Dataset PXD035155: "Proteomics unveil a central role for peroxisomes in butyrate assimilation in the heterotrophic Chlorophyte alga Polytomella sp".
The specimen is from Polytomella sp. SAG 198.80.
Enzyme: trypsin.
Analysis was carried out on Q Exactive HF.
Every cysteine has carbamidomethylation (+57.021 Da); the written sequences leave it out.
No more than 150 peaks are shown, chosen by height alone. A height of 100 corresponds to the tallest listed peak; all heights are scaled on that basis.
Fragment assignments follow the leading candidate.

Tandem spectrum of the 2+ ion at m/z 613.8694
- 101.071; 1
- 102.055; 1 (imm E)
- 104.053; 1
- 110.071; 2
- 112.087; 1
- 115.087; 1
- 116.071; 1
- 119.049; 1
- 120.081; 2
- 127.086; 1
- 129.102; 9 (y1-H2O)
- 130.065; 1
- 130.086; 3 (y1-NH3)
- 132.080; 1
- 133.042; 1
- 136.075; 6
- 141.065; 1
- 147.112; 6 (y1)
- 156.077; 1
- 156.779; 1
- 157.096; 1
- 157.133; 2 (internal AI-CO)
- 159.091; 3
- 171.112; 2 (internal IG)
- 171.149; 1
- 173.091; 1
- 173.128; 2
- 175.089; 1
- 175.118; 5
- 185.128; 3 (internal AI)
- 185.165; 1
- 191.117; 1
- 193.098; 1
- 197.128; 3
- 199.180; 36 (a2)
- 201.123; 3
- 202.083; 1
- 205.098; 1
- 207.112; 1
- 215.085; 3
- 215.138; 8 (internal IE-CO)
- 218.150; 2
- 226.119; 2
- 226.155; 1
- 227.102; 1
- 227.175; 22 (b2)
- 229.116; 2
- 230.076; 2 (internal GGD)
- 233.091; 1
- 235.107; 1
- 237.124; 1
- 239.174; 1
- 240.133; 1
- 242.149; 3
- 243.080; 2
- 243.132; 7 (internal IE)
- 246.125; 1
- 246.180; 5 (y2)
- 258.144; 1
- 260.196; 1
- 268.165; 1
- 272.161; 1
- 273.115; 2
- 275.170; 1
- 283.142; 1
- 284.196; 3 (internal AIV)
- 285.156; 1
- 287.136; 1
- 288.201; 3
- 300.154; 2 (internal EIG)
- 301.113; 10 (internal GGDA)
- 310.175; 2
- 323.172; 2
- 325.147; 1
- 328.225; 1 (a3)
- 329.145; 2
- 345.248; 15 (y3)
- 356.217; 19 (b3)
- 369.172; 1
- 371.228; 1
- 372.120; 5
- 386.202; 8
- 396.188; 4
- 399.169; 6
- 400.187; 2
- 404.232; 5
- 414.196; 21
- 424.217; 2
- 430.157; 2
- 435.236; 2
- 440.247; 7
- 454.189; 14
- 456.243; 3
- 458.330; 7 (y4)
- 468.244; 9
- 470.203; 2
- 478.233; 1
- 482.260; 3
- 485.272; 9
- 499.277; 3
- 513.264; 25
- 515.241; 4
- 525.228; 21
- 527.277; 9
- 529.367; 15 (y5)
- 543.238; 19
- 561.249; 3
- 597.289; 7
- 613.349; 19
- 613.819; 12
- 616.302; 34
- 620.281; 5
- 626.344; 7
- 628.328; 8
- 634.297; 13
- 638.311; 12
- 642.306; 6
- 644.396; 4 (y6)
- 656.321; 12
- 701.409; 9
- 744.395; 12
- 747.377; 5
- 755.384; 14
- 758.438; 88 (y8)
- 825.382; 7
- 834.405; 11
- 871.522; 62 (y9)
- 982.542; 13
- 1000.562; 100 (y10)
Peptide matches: {"IIEIGGDAIVVK": 0.99}
Calculated monoisotopic mass: 1225.7282 Da | Matched intensity: 48% | Backbone bonds with an ion: 9 of 11 | Measured neutral mass: 1225.724 Da | Stretches of unproven order: none